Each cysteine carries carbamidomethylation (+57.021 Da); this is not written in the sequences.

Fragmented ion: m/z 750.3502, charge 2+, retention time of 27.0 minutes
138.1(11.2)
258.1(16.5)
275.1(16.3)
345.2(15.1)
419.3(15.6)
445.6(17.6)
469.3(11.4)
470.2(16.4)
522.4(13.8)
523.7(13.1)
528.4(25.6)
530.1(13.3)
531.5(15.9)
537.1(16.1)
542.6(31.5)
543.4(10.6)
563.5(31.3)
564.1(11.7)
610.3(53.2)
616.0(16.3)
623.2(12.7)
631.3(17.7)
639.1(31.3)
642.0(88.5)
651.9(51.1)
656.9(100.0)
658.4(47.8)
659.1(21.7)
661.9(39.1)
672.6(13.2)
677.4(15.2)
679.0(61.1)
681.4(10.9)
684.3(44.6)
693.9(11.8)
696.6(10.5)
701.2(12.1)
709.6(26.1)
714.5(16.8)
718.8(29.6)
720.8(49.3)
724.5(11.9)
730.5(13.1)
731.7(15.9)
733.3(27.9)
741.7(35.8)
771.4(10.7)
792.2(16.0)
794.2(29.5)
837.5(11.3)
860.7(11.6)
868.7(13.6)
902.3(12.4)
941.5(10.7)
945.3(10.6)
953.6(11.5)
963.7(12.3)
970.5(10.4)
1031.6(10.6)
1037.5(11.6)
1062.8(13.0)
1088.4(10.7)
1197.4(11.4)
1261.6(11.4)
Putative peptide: HTCAHVMAM(+15.99)AVQK [probable, 85%]; alternatively HTCAHVM(+15.99)AMAVQK [unlikely, 15%]
The fragments leave the site open.
Elemental formula: C61H102N20O18S3
Calculated mass: 1498.6843 Da
Precursor mass error: +1.0 ppm
Matched intensity: 8%
Neutral mass: 1498.686 Da
Order not fixed by the main ion series: H1-T2, C3-A4, H5-M7, A8-V11, Q12-K13
Marked peaks, assuming the first: y2 = 275.1 | b4 = 470.2 | y11²⁺ = 631.3 | prec-H2O²⁺ = 741.7 | b7 = 837.5 | b9-H2O = 1037.5 | y11 = 1261.6

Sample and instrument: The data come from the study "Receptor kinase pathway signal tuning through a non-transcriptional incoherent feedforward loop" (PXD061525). The sample was obtained from Arabidopsis thaliana. Sample conditions: treatment: CLE45 peptide; material: roots; dose: 20 nM; time: 3 h treatment; extract: anti-GFP immunoprecipitate, gel lane 15-250 kDa. The proteins were cleaved with trypsin. The measurements were made on Orbitrap Fusion. Fragment tolerance: 0.5 m/z.